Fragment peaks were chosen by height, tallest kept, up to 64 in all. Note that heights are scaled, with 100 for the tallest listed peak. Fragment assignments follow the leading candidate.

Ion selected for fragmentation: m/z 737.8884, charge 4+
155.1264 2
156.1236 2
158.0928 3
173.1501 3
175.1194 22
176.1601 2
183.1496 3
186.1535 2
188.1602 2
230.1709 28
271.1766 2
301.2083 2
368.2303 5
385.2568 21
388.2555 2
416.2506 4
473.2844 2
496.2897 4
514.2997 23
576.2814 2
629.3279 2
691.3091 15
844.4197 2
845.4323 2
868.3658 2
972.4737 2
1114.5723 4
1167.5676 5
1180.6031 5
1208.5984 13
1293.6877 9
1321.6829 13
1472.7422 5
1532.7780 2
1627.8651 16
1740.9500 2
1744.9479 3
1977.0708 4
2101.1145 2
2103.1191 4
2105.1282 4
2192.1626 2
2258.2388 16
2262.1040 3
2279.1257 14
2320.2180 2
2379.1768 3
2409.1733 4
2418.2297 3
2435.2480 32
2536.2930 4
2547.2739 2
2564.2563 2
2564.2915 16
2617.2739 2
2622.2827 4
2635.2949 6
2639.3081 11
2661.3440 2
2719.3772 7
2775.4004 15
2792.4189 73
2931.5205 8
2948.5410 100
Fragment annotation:
ion	m/z
y1	175.1194
y3	385.2568
y4	514.2997
y5	629.3279
y7	844.4197
y8	972.4737
y12	1627.8651
y13	1740.9500
y15	2258.2388
b1	416.2506
b2	576.2814
b3	691.3091
b5	1208.5984
b6	1321.6829
b8	1532.7780
b10	1977.0708
b11	2105.1282
b12	2192.1626
b13	2320.2180
b14	2435.2480
b15	2564.2915
b16	2661.3440
y1-NH3	158.0928
y2-NH3	271.1766
y3-NH3	368.2303
y4-H2O	496.2897
b14-NH3	2418.2297
b15-NH3	2547.2739
a1	388.2555
a5	1180.6031
a6	1293.6877
a15	2536.2930
precursor	2948.5410
tag ion	230.1709
Suggested sequence: [TMT6plex]-WC[Carbamidomethyl]DC[Carbamidomethyl]K[TMT6plex]LPNSK[TMT6plex]QSQDEPLR
Probability correct: 99%
Elemental formula: C118[13C]12H209N32[15N]3O38S2
Calculated monoisotopic mass: 2947.5253 Da
Intensity explained: 66%
Protein: TAR DNA-binding protein 43 (TARDBP, Q13148)
Location: 172-189

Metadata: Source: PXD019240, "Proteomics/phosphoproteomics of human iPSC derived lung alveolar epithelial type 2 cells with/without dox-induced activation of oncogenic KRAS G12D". The biological material was derived from Homo sapiens. The sample: strain: iPSC line with NKX2-1 GFP and SFTPC tdTomato reporters; material: iPSC-derived alveolar epithelial type 2 cells; genotype: doxycycline-inducible KRAS G12D in AAVS1; extract: whole proteome; tmt mix: doxycycline vs vehicle. Protein digestion was performed with trypsin. The experiment used Q Exactive HF-X as its mass spectrometer. Note that fragments of known charge are reported as if singly charged.